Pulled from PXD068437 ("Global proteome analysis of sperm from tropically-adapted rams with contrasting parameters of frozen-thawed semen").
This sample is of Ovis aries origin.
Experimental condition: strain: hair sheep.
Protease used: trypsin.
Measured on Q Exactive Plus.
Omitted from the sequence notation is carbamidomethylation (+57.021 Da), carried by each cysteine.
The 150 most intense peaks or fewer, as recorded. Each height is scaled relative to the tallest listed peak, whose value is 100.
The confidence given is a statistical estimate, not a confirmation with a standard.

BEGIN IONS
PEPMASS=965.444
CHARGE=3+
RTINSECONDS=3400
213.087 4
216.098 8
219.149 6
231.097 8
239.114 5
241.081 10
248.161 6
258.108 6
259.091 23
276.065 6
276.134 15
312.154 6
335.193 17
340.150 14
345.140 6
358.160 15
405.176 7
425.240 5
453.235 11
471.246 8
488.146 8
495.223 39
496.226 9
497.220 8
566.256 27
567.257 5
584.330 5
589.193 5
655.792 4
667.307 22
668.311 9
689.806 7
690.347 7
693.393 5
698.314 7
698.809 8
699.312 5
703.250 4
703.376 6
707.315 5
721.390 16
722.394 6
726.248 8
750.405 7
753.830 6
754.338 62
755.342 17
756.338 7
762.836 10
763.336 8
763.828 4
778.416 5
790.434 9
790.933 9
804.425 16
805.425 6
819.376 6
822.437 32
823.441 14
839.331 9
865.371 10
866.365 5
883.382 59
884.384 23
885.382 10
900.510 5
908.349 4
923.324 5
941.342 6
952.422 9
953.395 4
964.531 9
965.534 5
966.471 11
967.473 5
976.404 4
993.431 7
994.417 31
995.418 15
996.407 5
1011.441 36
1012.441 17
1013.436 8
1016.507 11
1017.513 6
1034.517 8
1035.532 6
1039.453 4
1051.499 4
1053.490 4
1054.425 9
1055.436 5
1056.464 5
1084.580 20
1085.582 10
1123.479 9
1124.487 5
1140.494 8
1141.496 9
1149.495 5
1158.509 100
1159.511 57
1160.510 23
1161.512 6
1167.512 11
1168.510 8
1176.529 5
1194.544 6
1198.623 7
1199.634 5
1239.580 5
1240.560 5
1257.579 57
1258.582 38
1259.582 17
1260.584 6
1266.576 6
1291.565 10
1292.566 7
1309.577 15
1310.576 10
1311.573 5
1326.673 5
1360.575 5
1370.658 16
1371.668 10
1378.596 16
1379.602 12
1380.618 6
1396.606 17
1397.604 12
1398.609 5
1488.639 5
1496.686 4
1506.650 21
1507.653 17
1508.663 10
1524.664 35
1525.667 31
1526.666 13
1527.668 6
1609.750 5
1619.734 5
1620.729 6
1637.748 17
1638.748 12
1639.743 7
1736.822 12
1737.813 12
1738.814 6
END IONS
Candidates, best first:
  EEVLLHTPDCDSQIVFQESTACSTK - 99%
PTMs: only the fixed ones
Formula: C121H192N32O46S2
Monoisotopic mass: 2893.3110 Da
Matched intensity: 81%
Cleavages seen: 21 of 24
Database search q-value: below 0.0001
Source protein: Leucine zipper protein 2 (LUZP2, A0AC11CNN8)
Stretches of unproven order: P8-D9, T24-K25
Fragment matches: 1158.509 -> y_10, 754.338 -> y_7, 883.382 -> y_8, 1159.511 -> y_10 isotope, 1257.579 -> y_11, 495.223 -> y_4, 1258.582 -> y_11 isotope, 1011.441 -> y_9, 1524.664 -> b_13, 822.437 -> b_7, 994.417 -> y_9-NH3, 1525.667 -> b_13 isotope, 566.256 -> y_5, 259.091 -> b_2, 1160.510 -> y_10 2nd isotope, 884.384 -> y_8 isotope, 667.307 -> y_6, 1506.650 -> b_13-H2O, 1012.441 -> y_9 isotope, 335.193 -> y_3, 1507.653 -> b_13-H2O isotope, 1259.582 -> y_11 2nd isotope, 1637.748 -> b_14, 755.342 -> y_7 isotope, 1396.606 -> b_12, 721.390 -> b_6, 1370.658 -> y_12, 804.425 -> b_7-H2O, 1378.596 -> b_12-H2O, 276.134 -> internal FQ, 358.160 -> b_3, 995.418 -> y_9-NH3 isotope, 1309.577 -> b_11, 823.441 -> b_7 isotope, 340.150 -> b_3-H2O, 1526.666 -> b_13 2nd isotope, 1638.748 -> b_14 isotope, 1379.602 -> b_12-H2O isotope, 1737.813 -> b_15 isotope, 1736.822 -> b_15, 1397.604 -> b_12 isotope, 453.235 -> b_4-H2O, 1016.507 -> b_9-H2O, 865.371 -> y_8-H2O, 1291.565 -> b_11-H2O, 1371.668 -> y_12 isotope, 762.836 -> b_13++, 1310.576 -> b_11 isotope, 1508.663 -> b_13-H2O 2nd isotope, 885.382 -> y_8 2nd isotope, 241.081 -> b_2-H2O, 668.311 -> y_6 isotope, 496.226 -> y_4 isotope, 1141.496 -> y_10-H2O isotope, 471.246 -> b_4, 216.098 -> internal SQ, 231.097 -> a_2, 698.809 -> b_12++, 1140.494 -> y_10-H2O, 1034.517 -> b_9, 488.146 -> internal PDCD, 1013.436 -> y_9 2nd isotope, 763.336 -> b_13++ isotope, 497.220 -> y_9-H2O++, 689.806 -> b_12-H2O++, 993.431 -> y_9-H2O, 405.176 -> internal FQE, 1292.566 -> b_11-H2O isotope, 1639.743 -> b_14 2nd isotope, 276.065 -> internal DC, 1194.544 -> b_10, 819.376 -> b_14++, 805.425 -> b_7-H2O isotope, 1161.512 -> y_10 3rd isotope, 722.394 -> b_6 isotope, 248.161 -> y_2, 703.376 -> b_6-H2O, 345.140 -> internal QES, 1017.513 -> b_9-H2O isotope, 1738.814 -> b_15 2nd isotope, 753.830 -> b_13-H2O++, 1527.668 -> b_13 3rd isotope, 1260.584 -> y_11 3rd isotope, 258.108 -> internal QE, 1620.729 -> b_14-H2O isotope, 1619.734 -> b_14-H2O, 567.257 -> y_5 isotope, 1176.529 -> b_10-H2O, 1609.750 -> a_14, 693.393 -> a_6, 1240.560 -> y_11-NH3, 1239.580 -> y_11-H2O, 239.114 -> y_4-H2O++, 1398.609 -> b_12 2nd isotope, 1311.573 -> b_11 2nd isotope, 584.330 -> b_5, 699.312 -> b_12++ isotope, 213.087 -> internal PD